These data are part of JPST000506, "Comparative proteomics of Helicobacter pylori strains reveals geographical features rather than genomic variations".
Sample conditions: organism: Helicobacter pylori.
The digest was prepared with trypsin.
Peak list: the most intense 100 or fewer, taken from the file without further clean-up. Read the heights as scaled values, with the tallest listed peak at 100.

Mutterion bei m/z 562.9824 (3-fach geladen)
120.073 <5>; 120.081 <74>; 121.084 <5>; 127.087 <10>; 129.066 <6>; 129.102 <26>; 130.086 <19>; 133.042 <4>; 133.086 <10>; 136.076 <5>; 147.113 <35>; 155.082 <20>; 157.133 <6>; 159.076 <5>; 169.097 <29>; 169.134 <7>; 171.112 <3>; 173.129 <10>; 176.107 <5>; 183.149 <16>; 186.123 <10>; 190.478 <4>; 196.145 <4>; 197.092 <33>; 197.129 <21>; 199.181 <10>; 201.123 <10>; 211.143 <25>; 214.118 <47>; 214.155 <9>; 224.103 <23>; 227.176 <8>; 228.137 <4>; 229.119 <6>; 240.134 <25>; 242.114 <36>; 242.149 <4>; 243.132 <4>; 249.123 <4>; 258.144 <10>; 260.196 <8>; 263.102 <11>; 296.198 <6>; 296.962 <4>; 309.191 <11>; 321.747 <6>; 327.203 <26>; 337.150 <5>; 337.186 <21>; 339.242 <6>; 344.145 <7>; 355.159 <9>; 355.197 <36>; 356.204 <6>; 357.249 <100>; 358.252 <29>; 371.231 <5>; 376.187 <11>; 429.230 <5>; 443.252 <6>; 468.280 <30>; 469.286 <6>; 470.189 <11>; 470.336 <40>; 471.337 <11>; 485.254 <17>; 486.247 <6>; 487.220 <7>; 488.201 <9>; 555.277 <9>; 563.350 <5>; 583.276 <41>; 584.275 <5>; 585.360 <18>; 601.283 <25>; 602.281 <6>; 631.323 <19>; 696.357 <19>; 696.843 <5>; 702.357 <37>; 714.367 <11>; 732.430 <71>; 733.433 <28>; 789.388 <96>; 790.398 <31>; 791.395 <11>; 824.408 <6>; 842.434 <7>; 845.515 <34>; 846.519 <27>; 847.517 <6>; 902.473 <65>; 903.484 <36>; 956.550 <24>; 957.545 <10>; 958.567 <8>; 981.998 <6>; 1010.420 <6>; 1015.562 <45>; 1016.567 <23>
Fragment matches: 147.113 y1+; 260.196 y2+; 357.249 y3+; 470.336 y4+; 585.360 y5+; 732.430 y6+; 845.515 y7+; 258.144 b2+; 488.201 b4+; 601.283 b5+; 714.367 b6+; 842.434 b7+; 129.102 y1-H2O+; 130.086 y1-NH3+; 339.242 y3-H2O+; 956.550 y8-NH3+; 240.134 b2-H2O+; 355.159 b3-H2O+; 470.189 b4-H2O+; 583.276 b5-H2O+; 696.357 b6-H2O+; 824.408 b7-H2O+; 344.145 int. DDI; 376.187 int. IFD; 120.081 imm. F; 121.084 imm. F isotope; 358.252 y3+ isotope; 471.337 y4+ isotope; 584.275 b5-H2O+ isotope; 602.281 b5+ isotope; 733.433 y6+ isotope; 846.519 y7+ isotope; 847.517 y7+ 2nd isotope; 957.545 y8-NH3+ isotope
Peptide call: EKDDIIQIFDLPLK
Reliability: confident
Competing matches: none
Chemical formula: C78H127N17O24
Precursor mass error: +0.8 ppm
Measured neutral mass: 1685.925 Da